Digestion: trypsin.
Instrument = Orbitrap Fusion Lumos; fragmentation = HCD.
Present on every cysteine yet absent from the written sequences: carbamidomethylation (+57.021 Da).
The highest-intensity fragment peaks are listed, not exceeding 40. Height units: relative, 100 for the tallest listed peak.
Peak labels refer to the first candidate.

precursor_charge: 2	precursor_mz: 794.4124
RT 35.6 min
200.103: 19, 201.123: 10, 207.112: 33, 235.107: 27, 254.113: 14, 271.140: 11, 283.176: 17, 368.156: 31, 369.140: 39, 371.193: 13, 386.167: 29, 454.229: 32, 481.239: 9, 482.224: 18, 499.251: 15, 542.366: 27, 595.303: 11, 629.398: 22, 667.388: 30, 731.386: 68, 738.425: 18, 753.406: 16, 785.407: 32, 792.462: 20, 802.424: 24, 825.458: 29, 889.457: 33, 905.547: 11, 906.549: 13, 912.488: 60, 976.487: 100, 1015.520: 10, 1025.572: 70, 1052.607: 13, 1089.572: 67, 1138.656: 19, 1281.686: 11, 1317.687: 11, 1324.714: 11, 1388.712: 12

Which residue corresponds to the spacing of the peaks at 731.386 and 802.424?
Taking the difference yields 71.038, in agreement with alanine (A), residue mass 71.037.

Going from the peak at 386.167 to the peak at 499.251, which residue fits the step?
The gap is 113.084, which matches leucine or isoleucine (L/I), residue mass 113.084.

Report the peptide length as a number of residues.
The peptide is 15 residues long.

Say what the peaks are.
976.487	y_9
1025.572	y_10-CH4SO
731.386	y_6
1089.572	y_10
912.488	y_9-CH4SO
369.140	b_4-NH3
889.457	y_8
785.407	precursor-H2O²⁺
368.156	b_4-H2O
667.388	y_6-CH4SO
825.458	y_8-CH4SO
386.167	b_4
802.424	y_7
1138.656	y_11-CH4SO
200.103	b_2
482.224	b_5-NH3
738.425	y_7-CH4SO
499.251	b_5
254.113	b_3-NH3
371.193	int AADI
1388.712	y_13
1317.687	y_12
1324.714	y_13-CH4SO
595.303	b_6-NH3
271.140	b_3
201.123	int LS
481.239	b_5-H2O

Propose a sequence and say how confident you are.
QAADILSSAPAM[+15.9949]QIR
ID confidence: 0.99